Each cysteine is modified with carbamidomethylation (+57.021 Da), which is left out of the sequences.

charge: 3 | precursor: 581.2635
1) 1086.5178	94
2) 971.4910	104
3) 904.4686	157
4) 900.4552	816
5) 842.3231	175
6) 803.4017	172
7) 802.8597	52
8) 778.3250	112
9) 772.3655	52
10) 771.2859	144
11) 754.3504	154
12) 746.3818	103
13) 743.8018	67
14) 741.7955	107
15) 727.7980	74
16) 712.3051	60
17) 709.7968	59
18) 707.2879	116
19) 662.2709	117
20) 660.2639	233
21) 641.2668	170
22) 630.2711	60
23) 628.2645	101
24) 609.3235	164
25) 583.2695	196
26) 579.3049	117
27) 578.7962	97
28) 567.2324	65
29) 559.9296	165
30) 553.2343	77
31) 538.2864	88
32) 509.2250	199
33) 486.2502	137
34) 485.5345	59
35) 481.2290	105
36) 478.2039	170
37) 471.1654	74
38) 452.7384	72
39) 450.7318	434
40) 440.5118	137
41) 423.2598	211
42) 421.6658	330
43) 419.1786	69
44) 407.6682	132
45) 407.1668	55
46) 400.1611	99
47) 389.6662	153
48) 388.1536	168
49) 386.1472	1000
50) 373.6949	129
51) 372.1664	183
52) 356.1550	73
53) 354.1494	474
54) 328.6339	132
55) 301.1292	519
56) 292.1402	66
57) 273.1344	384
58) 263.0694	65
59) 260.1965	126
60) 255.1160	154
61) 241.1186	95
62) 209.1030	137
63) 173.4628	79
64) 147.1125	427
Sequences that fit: {"HYAHM[Oxidation]DAPGHADYIK": "99%"}
PTMs: oxidation on M5 | Chemical formula: C77H108N22O23S | Theoretical neutral mass: 1740.7678 Da | Matched intensity: 72% | Backbone bonds with an ion: 14 of 14 | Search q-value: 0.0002 | Residues the ladder does not order: none
Annotated peaks: y1 = 147.11 | AH internal = 209.10 | b4^2 = 255.12 | y2 = 260.20 | M[Oxidation]D internal = 263.07 | a2 = 273.13 | PGH internal = 292.14 | b2 = 301.13 | b5^2 = 328.63 | b3 = 372.17 | y6^2 = 373.69 | b6^2 = 386.15 | b7^2 = 421.67 | y3 = 423.26 | y8^2 = 450.73 | AHM[Oxidation]D internal = 471.17 | PGHAD internal = 478.20 | a4 = 481.23 | y9^2 = 486.25 | b4 = 509.23 | y4 = 538.29 | parent-CH4SO^3 = 559.93 | b10^2 = 567.23 | y5 = 609.32 | PGHADY internal = 641.27 | b12^2 = 660.26 | b6-CH4SO = 707.29 | b13^2 = 741.80 | y6 = 746.38 | b6 = 771.29 | b7-CH4SO = 778.33 | y14^2 = 802.86 | y7 = 803.40 | b7 = 842.32 | y8 = 900.46 | y9 = 971.49 | y10 = 1086.52

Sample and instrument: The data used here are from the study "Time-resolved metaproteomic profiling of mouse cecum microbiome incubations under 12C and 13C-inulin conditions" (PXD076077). For digestion, trypsin was used. The instrument in this experiment was Orbitrap Fusion; ions were fragmented by HCD.